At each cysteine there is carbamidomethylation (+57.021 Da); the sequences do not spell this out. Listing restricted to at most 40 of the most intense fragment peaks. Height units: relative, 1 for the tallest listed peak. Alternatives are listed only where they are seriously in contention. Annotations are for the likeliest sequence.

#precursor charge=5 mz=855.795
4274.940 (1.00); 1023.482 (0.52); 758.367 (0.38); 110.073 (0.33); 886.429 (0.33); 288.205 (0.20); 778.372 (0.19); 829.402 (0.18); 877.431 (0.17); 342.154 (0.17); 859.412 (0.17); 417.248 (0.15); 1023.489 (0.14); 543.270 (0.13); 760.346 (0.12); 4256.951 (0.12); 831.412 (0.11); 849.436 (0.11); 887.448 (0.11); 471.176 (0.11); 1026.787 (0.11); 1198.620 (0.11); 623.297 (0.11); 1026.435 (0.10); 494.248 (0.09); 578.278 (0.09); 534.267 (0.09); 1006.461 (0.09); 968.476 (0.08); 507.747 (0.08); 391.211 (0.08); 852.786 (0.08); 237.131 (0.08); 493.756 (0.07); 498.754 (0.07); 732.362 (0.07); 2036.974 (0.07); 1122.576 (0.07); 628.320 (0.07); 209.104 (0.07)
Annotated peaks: 288.205 [y2] | 417.248 [y3] | 758.367 [y6] | 829.402 [y7] | 886.429 [y8] | 1023.489 [y9] | 1122.576 [y10] | 2036.974 [y19] | 1026.435 [y29+++] | 778.372 [b7] | 877.431 [b8] | 507.747 [b9++] | 543.270 [b10++] | 1198.620 [b11] | 628.320 [b12++] | 1006.461 [y9-NH3] | 623.297 [b6-H2O] | 760.346 [b7-H2O] | 859.412 [b8-H2O] | 534.267 [b10-H2O++] | 849.436 [a8] | 4274.940 [precursor] | 209.104 [int. HA] | 471.176 [int. PEDE] | 110.073 [immonium H]
Shortlist:
* EGLHGFHVHALGDTTNGCM[Oxidation]STGPHFNPAGHVHGAPEDEIR	90%
Modifications: oxidation on M19
Calculated mass: 4273.9195 Da
Explained intensity: 71%
Cleavages seen: 14 of 39
Observed mass: 4273.939 Da

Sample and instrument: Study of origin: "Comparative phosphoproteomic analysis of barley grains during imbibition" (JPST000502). Experimental condition: organism: Hordeum vulgare; strain: Golden Promise; material: embryo; extract: phosphopeptide enrichment (HAMMOC, titania). The protease used was trypsin. For these measurements the instrument was TripleTOF 5600.